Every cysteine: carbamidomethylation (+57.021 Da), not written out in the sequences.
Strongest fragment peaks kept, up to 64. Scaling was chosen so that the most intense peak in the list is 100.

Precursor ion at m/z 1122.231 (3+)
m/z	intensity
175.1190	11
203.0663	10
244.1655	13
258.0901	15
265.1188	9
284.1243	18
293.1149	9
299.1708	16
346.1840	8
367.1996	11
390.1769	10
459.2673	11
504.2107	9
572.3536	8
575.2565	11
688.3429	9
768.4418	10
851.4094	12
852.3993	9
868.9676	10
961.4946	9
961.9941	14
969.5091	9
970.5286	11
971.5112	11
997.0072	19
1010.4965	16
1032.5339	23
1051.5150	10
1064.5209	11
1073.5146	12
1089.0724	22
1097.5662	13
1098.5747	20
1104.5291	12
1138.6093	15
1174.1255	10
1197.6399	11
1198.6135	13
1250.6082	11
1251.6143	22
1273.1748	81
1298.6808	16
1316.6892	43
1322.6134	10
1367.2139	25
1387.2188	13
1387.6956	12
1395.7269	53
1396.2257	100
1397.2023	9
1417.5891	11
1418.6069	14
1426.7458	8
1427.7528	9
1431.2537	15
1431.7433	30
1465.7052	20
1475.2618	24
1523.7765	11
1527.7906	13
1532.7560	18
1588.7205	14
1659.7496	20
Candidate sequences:
* DSVDSAGTSPTAVLAAGEEVGAGGGAVGGRPGAGTPLR 0.90
Mods: none
Matched intensity: 49%
Cleavages seen: 14 of 37
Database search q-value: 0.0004
Precursor neutral mass: 3363.671 Da
Order not shown by the fragments: D1-S2, V3-S5, P10-T11, G17-R30, P31-L37
Peak labels: 175.1190 -> y1, 768.4418 -> y8, 961.4946 -> y22(2+), 997.0072 -> y23(2+), 1032.5339 -> y24(2+), 1089.0724 -> y25(2+), 1138.6093 -> y26(2+), 1174.1255 -> y27(2+), 1273.1748 -> y29(2+), 1316.6892 -> y30(2+), 1367.2139 -> y31(2+), 1395.7269 -> y32(2+), 1431.2537 -> y33(2+), 203.0663 -> b2, 299.1708 -> y6-NH3(2+), 1387.2188 -> y32-NH3(2+), 284.1243 -> b3-H2O, 961.9941 -> y22(2+) M+1, 1396.2257 -> y32(2+) M+1, 1431.7433 -> y33(2+) M+1
Likely also present: ELPCSQTQTVQAYYILNGR (2+), giving 346.1840 -> y3, 459.2673 -> y4, 572.3536 -> y5, 969.5091 -> y8, 1097.5662 -> y9

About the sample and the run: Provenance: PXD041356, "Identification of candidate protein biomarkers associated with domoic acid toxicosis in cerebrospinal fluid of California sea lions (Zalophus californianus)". The sample was taken from Zalophus californianus. Experimental condition: material: cerebrospinal fluid; setting: stranded animals in rehabilitation, collected post-mortem. Protease for the digest: trypsin. The mass spectrometer was Orbitrap Fusion Lumos.